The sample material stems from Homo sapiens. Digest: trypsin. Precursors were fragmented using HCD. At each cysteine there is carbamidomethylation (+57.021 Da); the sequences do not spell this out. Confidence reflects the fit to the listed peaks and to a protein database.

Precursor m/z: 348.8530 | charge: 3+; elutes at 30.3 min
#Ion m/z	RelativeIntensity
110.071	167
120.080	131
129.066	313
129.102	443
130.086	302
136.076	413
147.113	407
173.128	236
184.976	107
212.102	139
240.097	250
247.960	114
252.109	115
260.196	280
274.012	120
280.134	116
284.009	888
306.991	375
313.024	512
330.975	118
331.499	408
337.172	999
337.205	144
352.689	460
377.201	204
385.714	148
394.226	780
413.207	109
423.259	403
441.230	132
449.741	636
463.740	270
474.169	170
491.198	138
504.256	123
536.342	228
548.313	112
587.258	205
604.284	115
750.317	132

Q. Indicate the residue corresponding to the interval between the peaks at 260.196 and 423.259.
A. A difference of 163.063 is observed; it matches tyrosine (Y), residue mass 163.063.

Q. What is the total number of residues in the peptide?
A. It contains 8 residues.

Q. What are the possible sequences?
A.
* EQNHLYLK (confident, 99%)

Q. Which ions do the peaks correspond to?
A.
imm(H): 110.071
y1-H2O: 129.102
y1-NH3: 130.086
imm(Y): 136.076
y1: 147.113
b2-H2O: 240.097
y2: 260.196
y5++: 337.205
y6-NH3++: 385.714
y6++: 394.226
y3: 423.259
y7-NH3++: 449.741
b4-H2O: 491.198
y4: 536.342
b5-H2O: 604.284